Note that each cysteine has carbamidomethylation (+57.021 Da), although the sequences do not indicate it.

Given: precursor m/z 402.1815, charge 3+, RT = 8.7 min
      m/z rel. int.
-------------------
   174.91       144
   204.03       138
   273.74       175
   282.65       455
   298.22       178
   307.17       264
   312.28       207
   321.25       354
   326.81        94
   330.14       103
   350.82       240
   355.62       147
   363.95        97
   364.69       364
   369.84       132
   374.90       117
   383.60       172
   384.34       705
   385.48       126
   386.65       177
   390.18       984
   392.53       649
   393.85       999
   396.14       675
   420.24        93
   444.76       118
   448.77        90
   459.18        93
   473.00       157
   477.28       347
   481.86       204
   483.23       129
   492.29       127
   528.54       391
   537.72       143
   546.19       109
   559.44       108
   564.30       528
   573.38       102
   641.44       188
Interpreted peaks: y_2 (204.03); y_4 (420.24); y_5 (477.28); y_6 (564.30); y_6^2 (282.65); y_11^2 (537.72); b_6 (641.44); b_6^2 (321.25); b_7^2 (364.69); b_3 or b_8-H2O^2 (384.34)
Leading candidate: MHDGSLSGSEGK (prob. 99%)
Mods: none | Elemental formula: C47H77N15O20S | Mass error: +3.0 ppm | Cleavages seen: 5 of 11 | Cleavage: one end was not made by the enzyme | Stretches of unproven order: H2-L6, S9-E10, G11-K12

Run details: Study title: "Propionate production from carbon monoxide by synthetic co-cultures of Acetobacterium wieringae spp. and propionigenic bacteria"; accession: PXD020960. Species in the dataset: Acetobacterium wieringae and Anaerotignum neopropionicum DSM 3847. The sample: strain: Acetobacterium wieringae strain JM + Anaerotignum neopropionicum DSM 3847; material: cell pellet; treatment: carbon monoxide with 20 mM acetate; medium: basal medium with 1 mM formate, 0.1 g/L yeast extract, 20 mM acetate, CO/N2/CO2 (50:30:20) headspace; time: day 4; extract: SDS lysate, in-gel trypsin digest; fraction: gel slice 2. The proteins had been digested by trypsin. MS/MS on LTQ Orbitrap, fragmentation by CID. Expect fragment mass errors of up to 0.5 m/z.